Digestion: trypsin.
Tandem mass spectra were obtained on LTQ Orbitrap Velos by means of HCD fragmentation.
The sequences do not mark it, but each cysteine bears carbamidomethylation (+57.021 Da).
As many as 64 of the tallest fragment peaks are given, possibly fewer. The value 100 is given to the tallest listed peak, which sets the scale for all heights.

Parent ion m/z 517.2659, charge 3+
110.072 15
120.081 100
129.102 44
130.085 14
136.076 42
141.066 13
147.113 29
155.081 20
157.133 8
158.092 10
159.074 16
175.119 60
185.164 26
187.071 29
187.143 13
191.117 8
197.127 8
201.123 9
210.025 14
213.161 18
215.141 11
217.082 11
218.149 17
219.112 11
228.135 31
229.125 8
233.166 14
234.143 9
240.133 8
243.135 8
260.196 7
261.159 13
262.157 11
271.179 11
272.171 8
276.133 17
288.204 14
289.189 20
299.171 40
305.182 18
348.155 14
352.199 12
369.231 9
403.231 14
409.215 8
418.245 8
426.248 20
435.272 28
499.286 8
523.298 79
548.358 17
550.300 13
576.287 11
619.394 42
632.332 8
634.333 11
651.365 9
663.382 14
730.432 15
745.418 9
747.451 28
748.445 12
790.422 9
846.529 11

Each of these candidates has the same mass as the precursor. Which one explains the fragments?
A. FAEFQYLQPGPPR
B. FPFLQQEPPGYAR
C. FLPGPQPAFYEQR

FAEFQYLQPGPPR, listed as A. Matches among the b and y ions: 9 for A, 2 for B and 2 for C.

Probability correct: 99%
Fragment assignments: 175.119 [y1 +R], 272.171 [y2 +P], 369.231 [y3 +P], 426.248 [y4 +G], 523.298 [y5 +P], 262.157 [y5++], 651.365 [y6 +Q], 219.112 [b2 +FA], 348.155 [b3 +E], 158.092 [y1-NH3], 352.199 [y3-NH3], 409.215 [y4-NH3], 634.333 [y6-NH3], 191.117 [a2], 120.081 [immonium F], 136.076 [immonium Y]